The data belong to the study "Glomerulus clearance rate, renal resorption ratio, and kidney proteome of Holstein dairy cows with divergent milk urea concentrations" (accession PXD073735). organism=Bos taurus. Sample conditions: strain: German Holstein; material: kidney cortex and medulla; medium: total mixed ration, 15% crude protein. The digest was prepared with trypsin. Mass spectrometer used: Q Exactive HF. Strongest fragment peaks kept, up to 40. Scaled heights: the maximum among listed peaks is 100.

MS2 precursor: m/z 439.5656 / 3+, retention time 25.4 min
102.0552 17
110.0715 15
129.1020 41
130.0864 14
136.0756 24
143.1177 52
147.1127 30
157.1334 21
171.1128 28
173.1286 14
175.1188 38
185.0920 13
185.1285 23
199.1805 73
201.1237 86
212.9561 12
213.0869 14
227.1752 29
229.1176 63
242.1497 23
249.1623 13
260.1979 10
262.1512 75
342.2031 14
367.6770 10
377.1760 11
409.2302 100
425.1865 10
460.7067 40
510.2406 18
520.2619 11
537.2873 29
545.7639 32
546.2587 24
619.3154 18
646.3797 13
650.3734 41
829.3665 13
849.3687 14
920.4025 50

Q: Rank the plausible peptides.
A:
- ILAVADN(+0.98)NKDSR 95%

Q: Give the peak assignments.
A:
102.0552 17 ?
110.0715 15 ?
129.1020 41 ?
130.0864 14 ?
136.0756 24 ?
143.1177 52 ?
147.1127 30 ?
157.1334 21 ?
171.1128 28 ?
173.1286 14 ?
175.1188 38 y1
185.0920 13 ?
185.1285 23 ?
199.1805 73 a2
201.1237 86 ?
212.9561 12 ?
213.0869 14 ?
227.1752 29 b2
229.1176 63 ?
242.1497 23 internal AVA
249.1623 13 ?
260.1979 10 ?
262.1512 75 y2
342.2031 14 ?
367.6770 10 y6++
377.1760 11 y3
409.2302 100 ?
425.1865 10 y7++
460.7067 40 y8++
510.2406 18 y9++
520.2619 11 ?
537.2873 29 ?
545.7639 32 y10++
546.2587 24 ?
619.3154 18 y5
646.3797 13 ?
650.3734 41 ?
829.3665 13 ?
849.3687 14 y7
920.4025 50 y8

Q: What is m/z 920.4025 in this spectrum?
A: That peak, m/z 920.4025, is y8: the last 8 residues (ADNNKDSR), charge 1+.

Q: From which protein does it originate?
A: Plastin-1 (PLS1, A6H742), residues 59 to 70.